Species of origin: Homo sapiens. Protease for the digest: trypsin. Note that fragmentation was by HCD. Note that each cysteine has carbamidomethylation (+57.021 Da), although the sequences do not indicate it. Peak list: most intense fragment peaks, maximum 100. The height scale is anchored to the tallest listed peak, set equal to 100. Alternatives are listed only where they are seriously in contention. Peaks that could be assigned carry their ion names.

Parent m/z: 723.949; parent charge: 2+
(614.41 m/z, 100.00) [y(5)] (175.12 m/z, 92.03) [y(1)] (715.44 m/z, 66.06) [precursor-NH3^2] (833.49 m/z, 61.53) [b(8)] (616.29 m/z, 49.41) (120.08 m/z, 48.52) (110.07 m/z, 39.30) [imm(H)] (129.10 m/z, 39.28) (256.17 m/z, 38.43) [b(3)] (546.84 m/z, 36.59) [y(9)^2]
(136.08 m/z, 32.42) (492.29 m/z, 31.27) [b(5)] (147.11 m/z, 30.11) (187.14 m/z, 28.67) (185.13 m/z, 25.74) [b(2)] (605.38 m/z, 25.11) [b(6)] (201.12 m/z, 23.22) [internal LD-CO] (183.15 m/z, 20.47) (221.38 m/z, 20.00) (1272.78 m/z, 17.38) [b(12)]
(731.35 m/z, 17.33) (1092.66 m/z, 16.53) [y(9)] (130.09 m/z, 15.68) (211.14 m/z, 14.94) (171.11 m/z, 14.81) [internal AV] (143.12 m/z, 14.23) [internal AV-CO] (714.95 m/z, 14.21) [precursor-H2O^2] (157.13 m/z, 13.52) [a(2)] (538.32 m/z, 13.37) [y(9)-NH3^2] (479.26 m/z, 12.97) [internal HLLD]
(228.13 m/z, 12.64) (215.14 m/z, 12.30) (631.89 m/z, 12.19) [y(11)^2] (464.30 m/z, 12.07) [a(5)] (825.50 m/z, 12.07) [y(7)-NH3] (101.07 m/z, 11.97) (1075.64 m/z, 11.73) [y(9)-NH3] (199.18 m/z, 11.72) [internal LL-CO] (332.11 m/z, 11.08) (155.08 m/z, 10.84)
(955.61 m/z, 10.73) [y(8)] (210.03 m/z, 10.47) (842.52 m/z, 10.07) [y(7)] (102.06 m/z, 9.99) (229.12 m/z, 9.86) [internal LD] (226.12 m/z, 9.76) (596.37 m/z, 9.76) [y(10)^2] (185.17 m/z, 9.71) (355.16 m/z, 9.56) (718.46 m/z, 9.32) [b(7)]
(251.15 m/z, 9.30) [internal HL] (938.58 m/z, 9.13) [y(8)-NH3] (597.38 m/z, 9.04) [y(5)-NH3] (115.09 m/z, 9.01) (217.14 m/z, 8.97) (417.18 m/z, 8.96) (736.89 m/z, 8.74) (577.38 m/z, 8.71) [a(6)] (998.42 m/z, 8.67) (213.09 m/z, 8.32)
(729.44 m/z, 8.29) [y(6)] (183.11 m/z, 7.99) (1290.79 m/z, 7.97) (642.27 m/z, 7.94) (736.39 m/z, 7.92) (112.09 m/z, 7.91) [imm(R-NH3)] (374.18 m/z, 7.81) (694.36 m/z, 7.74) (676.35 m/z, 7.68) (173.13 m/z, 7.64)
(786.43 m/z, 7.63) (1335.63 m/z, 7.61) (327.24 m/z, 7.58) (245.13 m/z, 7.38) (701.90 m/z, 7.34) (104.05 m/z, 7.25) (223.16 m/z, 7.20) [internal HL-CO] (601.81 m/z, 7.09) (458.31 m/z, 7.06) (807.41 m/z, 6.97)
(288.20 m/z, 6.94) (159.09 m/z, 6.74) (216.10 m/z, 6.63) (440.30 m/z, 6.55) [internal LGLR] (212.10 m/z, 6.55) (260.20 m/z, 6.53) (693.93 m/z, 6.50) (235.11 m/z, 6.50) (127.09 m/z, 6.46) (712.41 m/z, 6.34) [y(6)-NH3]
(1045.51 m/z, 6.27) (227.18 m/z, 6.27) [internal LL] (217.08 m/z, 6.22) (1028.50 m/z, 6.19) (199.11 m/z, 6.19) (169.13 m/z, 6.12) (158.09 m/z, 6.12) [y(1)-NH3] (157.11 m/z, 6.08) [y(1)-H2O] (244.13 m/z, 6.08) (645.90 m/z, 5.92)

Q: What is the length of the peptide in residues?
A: Residue count: 13.

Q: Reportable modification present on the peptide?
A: Nope.

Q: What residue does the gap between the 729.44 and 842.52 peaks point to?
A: Gap: 113.08 | Match: leucine or isoleucine (L/I) | Residue mass: 113.08

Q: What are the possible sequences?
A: ALAVHLLDLGLRR (prob. 0.99)

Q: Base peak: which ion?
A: The ion y(5) gives the peak at m/z 614.41; it corresponds to the last 5 residues (LGLRR), charge 1+.

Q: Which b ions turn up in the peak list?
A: b2, b3, b5, b6, b7, b8 and b12.

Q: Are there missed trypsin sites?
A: missed=1; after R12.

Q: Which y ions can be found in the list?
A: y1, y5, y6, y7, y8, y9, y10 and y11.